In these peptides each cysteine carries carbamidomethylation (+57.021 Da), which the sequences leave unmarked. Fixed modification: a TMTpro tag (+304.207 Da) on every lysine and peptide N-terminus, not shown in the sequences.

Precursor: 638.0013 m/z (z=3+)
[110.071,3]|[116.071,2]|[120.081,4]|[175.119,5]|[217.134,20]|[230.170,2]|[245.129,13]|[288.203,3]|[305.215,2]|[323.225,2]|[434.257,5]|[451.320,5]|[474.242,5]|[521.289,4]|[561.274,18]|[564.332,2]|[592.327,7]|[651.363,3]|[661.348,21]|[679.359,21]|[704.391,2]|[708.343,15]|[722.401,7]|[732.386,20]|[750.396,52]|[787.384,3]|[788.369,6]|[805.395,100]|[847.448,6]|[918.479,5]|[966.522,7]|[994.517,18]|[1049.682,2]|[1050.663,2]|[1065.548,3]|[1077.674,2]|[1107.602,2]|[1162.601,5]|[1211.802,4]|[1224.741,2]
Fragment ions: 120.08 (immonium F); 175.12 (y1); 217.13 (internal PF-CO); 245.13 (internal PF); 305.22 (tag ion); 434.26 (b1); 474.24 (y5); 521.29 (b2); 561.27 (y6); 564.33 (a3); 592.33 (b3); 651.36 (a4); 661.35 (b4-H2O); 679.36 (b4); 708.34 (y7); 722.40 (a5); 732.39 (b5-H2O); 750.40 (b5); 787.38 (y8-H2O); 788.37 (y8-NH3); 805.40 (y8); 847.45 (b6); 918.48 (y9); 966.52 (a7); 994.52 (b7); 1065.55 (y10); 1107.60 (b8); 1162.60 (y11)
Candidate: ESASAPFIPFSGGGQR
Est. probability: 99%
Protein: Tether containing UBX domain for GLUT4 (Aspscr1, A6HLH6) | Organism: Rattus norvegicus

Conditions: Taxon: Rattus norvegicus. Recorded for this sample: material: hippocampus; time: young adult (8 weeks old at start); tmt mix: ethanol gavage and water gavage rats; fraction: 5. The protease used was trypsin. Source instrument: Q Exactive HF.